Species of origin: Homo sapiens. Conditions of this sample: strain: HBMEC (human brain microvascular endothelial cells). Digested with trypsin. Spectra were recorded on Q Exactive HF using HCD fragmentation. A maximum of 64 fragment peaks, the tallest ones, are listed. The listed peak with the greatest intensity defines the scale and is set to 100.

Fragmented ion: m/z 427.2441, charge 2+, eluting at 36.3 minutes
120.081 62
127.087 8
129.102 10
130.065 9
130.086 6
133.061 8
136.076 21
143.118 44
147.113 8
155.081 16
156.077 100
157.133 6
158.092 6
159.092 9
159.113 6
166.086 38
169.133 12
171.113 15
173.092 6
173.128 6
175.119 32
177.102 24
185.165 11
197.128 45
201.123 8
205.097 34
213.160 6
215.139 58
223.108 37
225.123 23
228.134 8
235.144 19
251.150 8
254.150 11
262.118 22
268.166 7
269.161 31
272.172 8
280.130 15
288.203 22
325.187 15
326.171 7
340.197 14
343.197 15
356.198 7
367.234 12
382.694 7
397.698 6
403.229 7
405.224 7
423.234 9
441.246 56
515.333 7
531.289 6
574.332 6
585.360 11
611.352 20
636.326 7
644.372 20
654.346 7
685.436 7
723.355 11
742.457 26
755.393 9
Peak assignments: 147.113: y1, 742.457: y7, 225.123: b2, 326.171: b3, 129.102: y1-H2O, 130.086: y1-NH3, 611.352: y6-H2O, 197.128: a2
Sequence: (-17.03)-QITLPGNK (90%)
Monoisotopic mass: 852.4705 Da
Bond coverage: 4 of 7
Taxon: Homo sapiens
Residues whose order the peaks leave open: L4-N7